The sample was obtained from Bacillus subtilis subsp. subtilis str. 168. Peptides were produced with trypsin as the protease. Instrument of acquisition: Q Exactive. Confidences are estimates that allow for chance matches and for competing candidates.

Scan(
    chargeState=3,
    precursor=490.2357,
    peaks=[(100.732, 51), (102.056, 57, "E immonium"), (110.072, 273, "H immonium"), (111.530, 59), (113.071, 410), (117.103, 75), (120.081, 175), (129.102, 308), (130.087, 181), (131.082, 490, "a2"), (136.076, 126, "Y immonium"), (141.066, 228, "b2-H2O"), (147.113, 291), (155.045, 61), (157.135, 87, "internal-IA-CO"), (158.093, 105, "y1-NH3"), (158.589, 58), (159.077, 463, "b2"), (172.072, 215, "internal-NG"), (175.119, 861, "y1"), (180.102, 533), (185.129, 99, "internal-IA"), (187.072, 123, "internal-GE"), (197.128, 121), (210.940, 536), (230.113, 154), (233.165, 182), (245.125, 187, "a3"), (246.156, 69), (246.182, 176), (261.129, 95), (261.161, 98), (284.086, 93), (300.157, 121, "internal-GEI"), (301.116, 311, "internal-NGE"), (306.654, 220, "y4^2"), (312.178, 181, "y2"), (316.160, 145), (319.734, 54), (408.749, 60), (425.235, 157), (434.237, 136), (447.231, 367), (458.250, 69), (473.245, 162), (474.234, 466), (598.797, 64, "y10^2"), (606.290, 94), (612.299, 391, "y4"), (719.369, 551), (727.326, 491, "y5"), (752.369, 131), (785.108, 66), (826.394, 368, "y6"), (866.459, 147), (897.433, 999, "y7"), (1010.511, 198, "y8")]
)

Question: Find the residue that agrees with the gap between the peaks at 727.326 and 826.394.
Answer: Gap: 99.068 | Match: valine (V) | Residue mass: 99.068

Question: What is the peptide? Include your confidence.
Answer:
1. GTNGEIAVDHYHR: 0.99

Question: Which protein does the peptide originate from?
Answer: Aryl-phospho-beta-D-glucosidase BglC (bglC, P42403), residues 51 to 63.